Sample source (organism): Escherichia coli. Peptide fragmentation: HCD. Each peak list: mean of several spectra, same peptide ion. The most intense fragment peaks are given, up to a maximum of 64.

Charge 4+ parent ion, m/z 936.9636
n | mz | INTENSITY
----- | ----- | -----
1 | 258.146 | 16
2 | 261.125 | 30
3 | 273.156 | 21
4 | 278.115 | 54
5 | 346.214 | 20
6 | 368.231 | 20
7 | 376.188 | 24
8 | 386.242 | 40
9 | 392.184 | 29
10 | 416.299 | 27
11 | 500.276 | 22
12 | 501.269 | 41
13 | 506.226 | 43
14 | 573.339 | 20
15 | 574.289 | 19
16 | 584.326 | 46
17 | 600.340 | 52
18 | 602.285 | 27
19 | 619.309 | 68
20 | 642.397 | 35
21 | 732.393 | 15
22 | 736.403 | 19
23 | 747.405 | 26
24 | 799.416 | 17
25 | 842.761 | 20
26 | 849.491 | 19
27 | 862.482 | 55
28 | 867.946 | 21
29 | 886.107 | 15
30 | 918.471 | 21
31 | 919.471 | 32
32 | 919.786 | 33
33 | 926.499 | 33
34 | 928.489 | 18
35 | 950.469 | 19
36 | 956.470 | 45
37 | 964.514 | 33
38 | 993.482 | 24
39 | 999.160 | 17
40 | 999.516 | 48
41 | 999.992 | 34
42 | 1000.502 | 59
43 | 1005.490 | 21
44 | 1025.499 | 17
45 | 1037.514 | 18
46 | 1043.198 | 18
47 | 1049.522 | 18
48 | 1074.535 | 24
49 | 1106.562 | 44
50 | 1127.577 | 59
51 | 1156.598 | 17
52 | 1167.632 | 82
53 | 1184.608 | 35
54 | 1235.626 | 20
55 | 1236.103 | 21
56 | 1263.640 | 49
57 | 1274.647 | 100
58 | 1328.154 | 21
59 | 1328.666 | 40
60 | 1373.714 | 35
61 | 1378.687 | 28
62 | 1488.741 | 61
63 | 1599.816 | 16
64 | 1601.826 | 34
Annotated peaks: {"258.146": "int. TGV", "261.125": "int. YP", "278.115": "int. YN", "392.184": "b3", "416.299": "y3", "500.276": "y8(2+)", "506.226": "b4", "584.326": "y10(2+)", "602.285": "b5-NH3", "619.309": "b5", "642.397": "y5", "732.393": "b6", "799.416": "y14(2+)", "842.761": "y23(3+)", "862.482": "y7", "867.946": "y15(2+)", "918.471": "y16(2+)", "919.471": "y25(3+)", "999.992": "y17(2+)", "1000.502": "y17(2+) iso1", "1049.522": "y18(2+)", "1074.535": "b19(2+)", "1106.562": "y19(2+)", "1167.632": "y10", "1184.608": "y21(2+)", "1263.640": "y23(2+)", "1328.154": "y24(2+)", "1328.666": "y24(2+) iso1", "1378.687": "y25(2+)"}
Suggested sequence: DLYNLLEQTEGTGVNVYTHGEMLPAHGYPELRK 0.99
Elemental formula: C166H254N44O53S | Bonds covered: 19 of 32 | Protein's organism: Escherichia coli